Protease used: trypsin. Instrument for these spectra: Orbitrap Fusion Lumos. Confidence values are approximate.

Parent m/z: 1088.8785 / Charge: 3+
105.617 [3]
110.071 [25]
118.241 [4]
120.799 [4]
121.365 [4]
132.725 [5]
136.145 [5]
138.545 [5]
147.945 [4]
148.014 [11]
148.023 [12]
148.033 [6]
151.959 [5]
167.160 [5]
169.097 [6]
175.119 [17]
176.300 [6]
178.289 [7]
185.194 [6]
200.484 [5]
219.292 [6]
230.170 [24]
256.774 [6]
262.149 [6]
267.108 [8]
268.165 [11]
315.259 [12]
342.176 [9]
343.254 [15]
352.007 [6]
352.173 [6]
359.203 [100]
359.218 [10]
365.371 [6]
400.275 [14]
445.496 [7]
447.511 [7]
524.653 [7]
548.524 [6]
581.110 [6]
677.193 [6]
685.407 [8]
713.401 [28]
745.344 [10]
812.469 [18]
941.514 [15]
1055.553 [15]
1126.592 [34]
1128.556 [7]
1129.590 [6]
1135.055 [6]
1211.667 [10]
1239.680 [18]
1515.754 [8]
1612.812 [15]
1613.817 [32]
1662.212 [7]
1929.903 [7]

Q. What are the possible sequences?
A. [TMT6plex]-IGPSEVENALM[Oxidation]EHPAVSETAVISSPDPSR
How sure: 0.99

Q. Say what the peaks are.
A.
110.071  imm. H
169.097  internal PA
175.119  y1
230.170  tag ion
262.149  y2
267.108  internal EH
268.165  internal PAV
315.259  a1
342.176  y3-17
343.254  b1
359.203  y3
400.275  b2
685.407  a5
713.401  b5
745.344  y7
812.469  b6
941.514  b7
1055.553  b8
1126.592  b9
1129.590  y11
1239.680  b10
1515.754  b12
1612.812  y16

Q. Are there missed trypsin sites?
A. None.

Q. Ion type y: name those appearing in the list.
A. y1, y2, y3, y7, y11 and y16.

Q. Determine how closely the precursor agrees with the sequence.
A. Calculation gives m/z 1088.8800, hence an error of -1.4 ppm.